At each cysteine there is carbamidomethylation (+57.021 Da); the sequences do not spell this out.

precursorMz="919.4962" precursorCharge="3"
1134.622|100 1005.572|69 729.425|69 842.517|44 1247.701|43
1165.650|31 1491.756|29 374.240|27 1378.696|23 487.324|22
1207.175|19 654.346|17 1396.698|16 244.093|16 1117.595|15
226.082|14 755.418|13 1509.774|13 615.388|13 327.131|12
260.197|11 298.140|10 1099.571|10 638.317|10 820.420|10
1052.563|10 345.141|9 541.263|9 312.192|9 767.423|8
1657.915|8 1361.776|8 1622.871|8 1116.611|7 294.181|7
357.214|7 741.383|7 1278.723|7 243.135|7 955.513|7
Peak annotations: 226.082 -> b2-H2O+, 243.135 -> internal IE, 244.093 -> b2+, 260.197 -> y2+, 294.181 -> internal TPL-H2O, 298.140 -> internal PEA, 312.192 -> internal TPL, 327.131 -> b3-H2O+, 345.141 -> b3+, 357.214 -> y3-NH3+, 374.240 -> y3+, 487.324 -> y4+, 615.388 -> y5+, 638.317 -> b6-H2O+, 729.425 -> y6+, 842.517 -> y7+, 1005.572 -> y8+, 1099.571 -> b10+, 1116.611 -> y9-H2O+, 1117.595 -> y9-NH3+, 1134.622 -> y9+, 1247.701 -> y10+, 1378.696 -> b13-H2O+, 1396.698 -> b13+, 1509.774 -> b14+, 1622.871 -> b15+, 1657.915 -> y14+
Peptide: ENTPLTSIKDPEALIEYLNQLNLK 0.99
Calculated monoisotopic mass: 2755.4644 Da; Cleavages seen: 13 of 23; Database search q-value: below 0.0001; Precursor neutral mass: 2755.467 Da

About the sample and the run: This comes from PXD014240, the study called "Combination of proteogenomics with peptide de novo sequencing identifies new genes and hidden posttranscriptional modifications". The sample was obtained from Sordaria macrospora. The protease here was trypsin.